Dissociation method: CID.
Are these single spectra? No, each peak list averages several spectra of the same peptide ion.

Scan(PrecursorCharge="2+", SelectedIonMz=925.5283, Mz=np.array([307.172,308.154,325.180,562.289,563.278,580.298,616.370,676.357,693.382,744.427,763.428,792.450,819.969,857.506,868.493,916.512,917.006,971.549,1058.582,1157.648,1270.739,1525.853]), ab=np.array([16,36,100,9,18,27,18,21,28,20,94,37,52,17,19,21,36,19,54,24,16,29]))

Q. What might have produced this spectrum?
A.
- NPLPSALVSNLQSVLAAR (99%)

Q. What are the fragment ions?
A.
* 307.17 = b3-H2O
* 308.15 = b3-NH3
* 325.18 = b3
* 562.29 = b6-H2O
* 563.28 = b6-NH3
* 580.30 = b6
* 616.37 = y6
* 676.36 = b7-NH3
* 693.38 = b7
* 744.43 = y7
* 763.43 = y15²⁺
* 792.45 = b8
* 819.97 = y16²⁺
* 857.51 = y8
* 868.49 = y17²⁺
* 916.51 = precursor-H2O²⁺
* 917.01 = precursor-NH3²⁺
* 971.55 = y9
* 1058.58 = y10
* 1157.65 = y11
* 1270.74 = y12
* 1525.85 = y15

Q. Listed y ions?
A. y6, y7, y8, y9, y10, y11, y12, y15, y16 and y17.